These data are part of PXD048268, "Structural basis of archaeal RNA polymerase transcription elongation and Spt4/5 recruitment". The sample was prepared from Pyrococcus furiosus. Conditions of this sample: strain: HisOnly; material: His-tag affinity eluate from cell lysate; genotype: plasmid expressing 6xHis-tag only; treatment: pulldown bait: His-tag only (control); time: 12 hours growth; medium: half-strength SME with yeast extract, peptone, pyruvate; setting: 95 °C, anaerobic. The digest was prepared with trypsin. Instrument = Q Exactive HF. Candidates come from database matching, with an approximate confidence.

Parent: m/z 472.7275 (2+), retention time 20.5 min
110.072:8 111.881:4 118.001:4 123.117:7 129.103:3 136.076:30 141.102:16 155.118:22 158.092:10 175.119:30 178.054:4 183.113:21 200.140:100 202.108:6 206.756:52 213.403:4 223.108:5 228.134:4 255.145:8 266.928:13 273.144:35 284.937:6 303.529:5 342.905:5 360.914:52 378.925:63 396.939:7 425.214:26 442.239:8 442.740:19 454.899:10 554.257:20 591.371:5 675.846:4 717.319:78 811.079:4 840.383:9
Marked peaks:
175.12 → y1
425.21 → y3
554.26 → y4
717.32 → y5
228.13 → b2
158.09 → y1-NH3
200.14 → a2
136.08 → imm Y
Candidates, best first:
1) NIYESYR [0.98]
Formula: C42H61N11O14; Monoisotopic mass: 943.4399 Da; Error: +0.5 ppm; Intensity explained: 42%; Backbone bonds with an ion: 4 of 6; Order not fixed by the main ion series: N1-I2, S5-Y6